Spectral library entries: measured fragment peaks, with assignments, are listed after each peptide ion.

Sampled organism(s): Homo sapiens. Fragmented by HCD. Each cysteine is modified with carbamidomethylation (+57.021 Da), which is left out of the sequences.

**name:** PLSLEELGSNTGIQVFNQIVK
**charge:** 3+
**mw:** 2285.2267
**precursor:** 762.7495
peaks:
{101.071, 33.1} <imm. Q>,{102.055, 11.3} <imm. E>,{105.070, 33.3},{110.072, 18.9},{119.049, 9.2}
{120.081, 100.0} <imm. F>,{121.065, 8.7},{129.066, 8.4},{129.102, 64.9} <y(1)-18>,{130.050, 30.9}
{130.065, 7.9},{130.086, 29.0} <y(1)-17>,{131.118, 8.4},{136.076, 42.9},{143.118, 24.9}
{147.076, 37.7},{147.113, 39.4} <y(1)>,{155.081, 8.7},{159.092, 19.9},{171.112, 12.9}
{173.129, 15.2},{175.119, 29.7},{183.114, 14.4},{183.149, 51.6} <a(2)>,{185.164, 7.9}
{197.128, 10.4},{198.088, 8.3},{199.181, 7.8},{200.139, 9.5},{201.124, 20.7}
{211.144, 32.6} <b(2)>,{213.087, 9.8},{215.139, 11.6},{216.098, 11.1},{225.123, 9.2}
{228.134, 15.6},{228.170, 7.7} <y(2)-18>,{242.150, 33.2},{243.108, 22.9},{243.134, 8.9}
{246.181, 17.8} <y(2)>,{247.144, 8.1},{259.092, 10.7},{262.119, 22.2},{280.166, 12.9} <b(3)-18>
{284.160, 10.7},{298.176, 29.5} <b(3)>,{299.174, 9.1} <internal-GIQ>,{303.214, 16.8},{316.132, 11.0}
{341.219, 8.0} <internal-IQV>,{342.140, 9.0},{356.193, 14.9} <internal-NQI>,{359.264, 13.1} <y(3)>,{360.151, 7.6} <internal-GSNT>
{372.178, 13.1} <internal-LEE>,{373.150, 9.7},{377.148, 8.9},{390.176, 31.7} <internal-FNQ>,{393.250, 14.1} <b(4)-18>
{401.214, 12.5},{411.257, 7.6} <b(4)>,{440.260, 10.2},{441.204, 9.7},{459.211, 9.2} <internal-SLEE>
{470.299, 7.6} <y(4)-17>,{472.217, 8.3},{479.276, 14.8},{487.323, 8.8} <y(4)>,{489.245, 17.7} <internal-QVFN>
{490.236, 12.4},{503.263, 16.5} <internal-FNQI>,{522.289, 9.7} <b(5)-18>,{540.304, 18.5} <b(5)>,{562.285, 25.1}
{564.278, 10.6},{572.290, 7.9},{585.302, 8.5},{590.794, 8.3},{599.288, 10.6}
{600.275, 20.4},{601.367, 24.8} <y(5)>,{602.332, 10.3},{669.344, 33.9} <b(6)>,{677.359, 9.5}
{680.441, 8.4},{712.371, 9.6},{713.363, 12.7},{748.435, 73.5} <y(6)>,{764.410, 8.2} <b(7)-18>
{778.371, 7.7},{782.432, 16.4} <b(7)>,{847.505, 42.3} <y(7)>,{848.416, 11.5},{893.435, 8.3}
{923.991, 16.0},{958.539, 26.2} <y(8)-17>,{975.559, 29.3} <y(8)>,{1108.569, 9.1},{1181.580, 7.5} <b(12)-17>
//
Posterior probability: 99%